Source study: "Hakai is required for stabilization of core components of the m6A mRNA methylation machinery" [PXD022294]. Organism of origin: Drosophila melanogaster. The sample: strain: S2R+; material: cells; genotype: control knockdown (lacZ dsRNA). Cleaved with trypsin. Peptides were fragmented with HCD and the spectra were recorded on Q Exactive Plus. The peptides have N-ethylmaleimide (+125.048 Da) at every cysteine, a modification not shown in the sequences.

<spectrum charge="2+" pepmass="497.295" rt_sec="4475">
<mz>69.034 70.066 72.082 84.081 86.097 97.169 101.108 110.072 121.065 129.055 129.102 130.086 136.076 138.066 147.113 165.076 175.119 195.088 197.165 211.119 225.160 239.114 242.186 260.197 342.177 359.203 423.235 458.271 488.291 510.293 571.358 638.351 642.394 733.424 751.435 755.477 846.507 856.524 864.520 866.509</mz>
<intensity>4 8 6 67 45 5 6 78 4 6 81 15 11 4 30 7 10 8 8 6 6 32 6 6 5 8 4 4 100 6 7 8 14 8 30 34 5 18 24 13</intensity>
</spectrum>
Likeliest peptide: HTLALVPSR (prob. 99%)
Chemical formula: C44H76N14O12
Intensity explained: 51%
Backbone bonds with an ion: 7 of 8
Species: Drosophila melanogaster
Precursor neutral mass: 992.575 Da
Residues the ladder does not order: P7-S8
Annotated peaks:
- parent-H2O++, 488.291
- immonium H, 110.072
- immonium L/I, 86.097
- y7, 755.477
- b2, 239.114
- y8, 856.524
- y6, 642.394
- y1, 175.119
- y3, 359.203
- immonium P, 70.066
- y5, 571.358
- immonium V, 72.082
- a2, 211.119
- y3-NH3, 342.177
- y4, 458.271
- b4, 423.235
Probably co-isolated: KLIQSYIK (2+, m/z 496.81): y1 147.113, b2 242.186, y2 260.197, y4 510.293, y5 638.351, b6 733.424, y6 751.435, b7 846.507, y7 864.520